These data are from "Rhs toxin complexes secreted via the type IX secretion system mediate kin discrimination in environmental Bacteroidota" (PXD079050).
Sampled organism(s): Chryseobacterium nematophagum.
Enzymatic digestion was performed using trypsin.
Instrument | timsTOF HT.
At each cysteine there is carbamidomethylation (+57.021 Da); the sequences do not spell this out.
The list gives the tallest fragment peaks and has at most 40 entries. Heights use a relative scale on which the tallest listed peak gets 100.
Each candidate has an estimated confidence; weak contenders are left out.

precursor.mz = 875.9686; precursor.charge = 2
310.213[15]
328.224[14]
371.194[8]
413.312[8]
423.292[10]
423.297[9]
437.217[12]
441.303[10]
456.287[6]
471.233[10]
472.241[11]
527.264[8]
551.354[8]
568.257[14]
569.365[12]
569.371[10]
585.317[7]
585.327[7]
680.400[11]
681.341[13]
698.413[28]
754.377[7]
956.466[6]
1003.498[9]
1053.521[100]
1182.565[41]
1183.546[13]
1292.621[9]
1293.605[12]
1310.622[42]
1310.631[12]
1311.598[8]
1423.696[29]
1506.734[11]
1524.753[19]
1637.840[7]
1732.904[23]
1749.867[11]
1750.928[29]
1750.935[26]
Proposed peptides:
- ILTLQEPFQLMFDR [0.99]
Modified residues: none; Molecular formula: C81H127N19O22S; Precursor mass error: +5.9 ppm; Share of listed intensity explained: 75%; Precursor neutral mass: 1749.923 Da; Cleavage: one end was not made by the enzyme; Stretches of unproven order: F8-Q9, F12-R14
Assigned peaks:
310.213[15] (b3-H2O)
328.224[14] (b3)
371.194[8] (internal LQE)
413.312[8] (a4)
423.292[10] (?)
423.297[9] (b4-H2O)
437.217[12] (y3)
441.303[10] (b4)
456.287[6] (?)
471.233[10] (?)
472.241[11] (internal TLQE)
527.264[8] (y8^2)
551.354[8] (b5-H2O)
568.257[14] (y4)
569.365[12] (b5)
569.371[10] (?)
585.317[7] (?)
585.327[7] (?)
680.400[11] (b6-H2O)
681.341[13] (y5)
698.413[28] (b6)
754.377[7] (?)
956.466[6] (y7)
1003.498[9] (?)
1053.521[100] (y8)
1182.565[41] (y9)
1183.546[13] (?)
1292.621[9] (y10-H2O)
1293.605[12] (y10-NH3)
1310.622[42] (y10)
1310.631[12] (?)
1311.598[8] (?)
1423.696[29] (y11)
1506.734[11] (y12-H2O)
1524.753[19] (y12)
1637.840[7] (y13)
1732.904[23] (?)
1749.867[11] (?)
1750.928[29] (precursor)
1750.935[26] (?)